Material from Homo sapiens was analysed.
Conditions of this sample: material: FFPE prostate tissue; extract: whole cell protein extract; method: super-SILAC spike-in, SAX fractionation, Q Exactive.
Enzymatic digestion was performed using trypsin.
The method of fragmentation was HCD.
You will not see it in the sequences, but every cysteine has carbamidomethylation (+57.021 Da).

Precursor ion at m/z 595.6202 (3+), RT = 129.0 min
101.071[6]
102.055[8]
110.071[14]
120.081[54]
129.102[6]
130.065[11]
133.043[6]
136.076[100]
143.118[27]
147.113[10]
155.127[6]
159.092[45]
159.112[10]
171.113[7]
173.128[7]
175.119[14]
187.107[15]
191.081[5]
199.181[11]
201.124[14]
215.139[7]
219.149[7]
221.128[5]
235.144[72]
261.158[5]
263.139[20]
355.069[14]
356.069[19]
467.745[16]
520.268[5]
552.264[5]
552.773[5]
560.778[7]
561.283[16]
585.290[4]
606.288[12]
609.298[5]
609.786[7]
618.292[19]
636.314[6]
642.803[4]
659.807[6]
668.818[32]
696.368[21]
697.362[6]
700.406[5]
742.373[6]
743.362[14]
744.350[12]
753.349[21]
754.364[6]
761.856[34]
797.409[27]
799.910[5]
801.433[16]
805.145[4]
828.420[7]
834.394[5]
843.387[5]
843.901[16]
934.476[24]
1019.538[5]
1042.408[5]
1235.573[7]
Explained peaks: imm. H (110.071), imm. Y (136.076), imm. W (159.092), int(IS-CO) (173.128), y1 (175.119), int(IS) (201.124), int(TI) (215.139), a2 (235.144), b2 (263.139), y8++ (467.745), y9-NH3++ (552.264), y9++ (560.778), y10-NH3++ (609.786), y10++ (618.292), y11-H2O++ (659.807), y11++ (668.818), y6 (696.368), y12-NH3++ (753.349), y12++ (761.856), y7 (797.409), y13-H2O++ (834.394), y13++ (843.387), y8 (934.476), y10 (1235.573)
Call: VYWTN(+0.98)WHTGTISYR (confident, 99%)
Modifications: deamidation on N5; Chemical formula: C84H113N21O23; Bond coverage: 9 of 13; Precursor neutral mass: 1783.839 Da; Order taken from the database: G9-Y13